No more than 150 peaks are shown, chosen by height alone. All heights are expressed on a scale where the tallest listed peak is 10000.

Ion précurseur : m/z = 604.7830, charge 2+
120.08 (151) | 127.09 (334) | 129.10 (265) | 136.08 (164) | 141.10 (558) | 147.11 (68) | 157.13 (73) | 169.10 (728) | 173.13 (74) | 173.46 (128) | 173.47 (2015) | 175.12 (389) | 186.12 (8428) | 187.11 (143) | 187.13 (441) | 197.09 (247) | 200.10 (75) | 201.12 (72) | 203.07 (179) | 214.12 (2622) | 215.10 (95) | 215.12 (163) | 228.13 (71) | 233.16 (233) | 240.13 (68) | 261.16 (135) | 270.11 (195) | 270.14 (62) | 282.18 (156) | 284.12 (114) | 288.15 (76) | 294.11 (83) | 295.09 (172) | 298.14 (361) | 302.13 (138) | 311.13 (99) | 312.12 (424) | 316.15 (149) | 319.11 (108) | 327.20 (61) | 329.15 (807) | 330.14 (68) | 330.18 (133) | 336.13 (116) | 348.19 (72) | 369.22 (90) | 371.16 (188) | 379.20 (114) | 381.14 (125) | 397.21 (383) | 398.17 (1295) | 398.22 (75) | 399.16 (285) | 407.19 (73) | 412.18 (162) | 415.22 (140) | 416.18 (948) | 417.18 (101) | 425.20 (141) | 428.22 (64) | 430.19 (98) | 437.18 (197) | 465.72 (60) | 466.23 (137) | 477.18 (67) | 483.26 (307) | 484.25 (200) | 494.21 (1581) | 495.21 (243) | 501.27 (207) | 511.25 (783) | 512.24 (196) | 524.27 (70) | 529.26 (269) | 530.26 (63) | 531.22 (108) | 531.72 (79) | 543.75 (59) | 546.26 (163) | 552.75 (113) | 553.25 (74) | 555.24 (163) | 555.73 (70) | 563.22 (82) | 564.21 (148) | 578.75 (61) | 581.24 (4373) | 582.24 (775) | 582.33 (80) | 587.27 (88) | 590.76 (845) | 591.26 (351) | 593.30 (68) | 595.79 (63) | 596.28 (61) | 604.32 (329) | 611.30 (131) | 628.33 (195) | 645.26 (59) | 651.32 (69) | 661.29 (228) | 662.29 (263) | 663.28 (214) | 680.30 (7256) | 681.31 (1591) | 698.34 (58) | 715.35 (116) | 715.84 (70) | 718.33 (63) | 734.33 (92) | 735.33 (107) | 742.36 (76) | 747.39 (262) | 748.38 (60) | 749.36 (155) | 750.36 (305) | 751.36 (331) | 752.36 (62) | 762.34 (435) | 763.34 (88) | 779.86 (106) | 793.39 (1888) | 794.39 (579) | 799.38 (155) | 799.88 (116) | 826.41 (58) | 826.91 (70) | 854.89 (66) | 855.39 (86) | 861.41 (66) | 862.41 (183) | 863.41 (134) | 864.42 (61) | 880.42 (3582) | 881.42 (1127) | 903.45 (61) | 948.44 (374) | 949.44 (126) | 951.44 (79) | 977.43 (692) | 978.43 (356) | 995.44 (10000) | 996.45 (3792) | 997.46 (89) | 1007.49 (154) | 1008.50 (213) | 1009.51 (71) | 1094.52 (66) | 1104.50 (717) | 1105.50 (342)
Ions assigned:
175.12 → y1
680.30 → y6
793.39 → y7
203.07 → b2
416.18 → b4
529.26 → b5
662.29 → y6-H2O
1104.50 → y10-NH3
552.75 → y10-NH3^2+
398.17 → b4-H2O
399.16 → b4-NH3
511.25 → b5-H2O
501.27 → a5
327.20 → NVL internal
329.15 → DNV internal
417.18 → b4 M+1
553.25 → y10-NH3^2+ M+1
681.31 → y6 M+1
794.39 → y7 M+1
1105.50 → y10-NH3 M+1
Candidates, best first:
#1 SDNVLPM[Oxidation]SSSR, probability 0.85
Chemical formula: C47H81N15O20S
Precursor mass error: +0.9 ppm
Intensity explained: 24%
Cleavages seen: 4 of 10
Protein: Uncharacterized protein (A0A4X1TQK8)
Residues: 4-14
Organism: Sus scrofa
Order not fixed by the main ion series: S1-D2, N3-V4, P6-S10

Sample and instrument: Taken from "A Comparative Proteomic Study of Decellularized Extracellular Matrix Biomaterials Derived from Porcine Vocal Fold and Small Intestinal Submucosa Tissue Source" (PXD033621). Species: Sus scrofa. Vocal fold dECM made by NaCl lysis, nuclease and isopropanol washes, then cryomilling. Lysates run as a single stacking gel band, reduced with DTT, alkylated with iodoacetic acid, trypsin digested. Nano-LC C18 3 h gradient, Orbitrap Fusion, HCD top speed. Sample conditions: material: vocal fold; treatment: native (not decellularized). Digestion was done with trypsin. The mass spectrometer was Orbitrap Fusion.